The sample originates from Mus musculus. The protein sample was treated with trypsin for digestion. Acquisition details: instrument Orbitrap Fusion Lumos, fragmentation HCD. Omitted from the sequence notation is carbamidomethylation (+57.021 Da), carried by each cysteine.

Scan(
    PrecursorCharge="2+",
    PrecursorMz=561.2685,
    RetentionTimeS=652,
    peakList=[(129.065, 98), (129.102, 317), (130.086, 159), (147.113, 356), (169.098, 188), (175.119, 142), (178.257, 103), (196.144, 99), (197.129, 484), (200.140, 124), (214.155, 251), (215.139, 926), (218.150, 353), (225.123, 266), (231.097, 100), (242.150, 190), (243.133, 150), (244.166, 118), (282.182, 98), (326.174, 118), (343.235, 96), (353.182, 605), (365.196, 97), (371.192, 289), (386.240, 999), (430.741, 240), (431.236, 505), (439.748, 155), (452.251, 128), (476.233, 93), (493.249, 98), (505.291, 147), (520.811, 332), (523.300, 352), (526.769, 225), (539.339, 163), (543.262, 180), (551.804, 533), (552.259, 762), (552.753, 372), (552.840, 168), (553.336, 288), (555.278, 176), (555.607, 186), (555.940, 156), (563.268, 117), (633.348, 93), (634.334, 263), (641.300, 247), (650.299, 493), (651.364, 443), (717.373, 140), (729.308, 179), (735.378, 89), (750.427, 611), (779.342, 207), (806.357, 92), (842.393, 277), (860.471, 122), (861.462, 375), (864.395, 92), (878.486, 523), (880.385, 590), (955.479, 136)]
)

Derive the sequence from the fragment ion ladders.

A neutral mass of 1120.522 Da follows from the precursor at m/z 561.2685 with charge 2+.

Take water plus a proton (19.018) as the start and read the y series from the C-terminus:
y1 147.113: +128.095 = K
y2 218.150: +71.037 = A
y4 476.233: +258.083 = perhaps E + E
y5 563.268: +87.035 = S
y6 650.299: +87.031 = S
y7 779.342: +129.043 = E
y8 880.385: +101.043 = T
MH+ exceeds the last y ion by 241.14, corresponding to perhaps L/I + Q (order unknown)

The steps fix [241.14 Da]TESS[258.083 Da]AK, where a mass stands for residues that they leave open.

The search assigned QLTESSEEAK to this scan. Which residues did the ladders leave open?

The gap of 241.14 is QL, calculated 241.143.
The gap of 258.083 is EE, calculated 258.085.
Total: 1120.525 Da calculated, 1120.522 Da from the precursor.

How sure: confident
Ion assignments:
129.102 y1-H2O
130.086 y1-NH3
147.113 y1
200.140 y2-H2O
214.155 a2
218.150 y2
225.123 b2-NH3
242.150 b2
326.174 b3-NH3
476.233 y4
552.259 precursor-H2O++
552.753 precursor-NH3++
563.268 y5
650.299 y6
779.342 y7
880.385 y8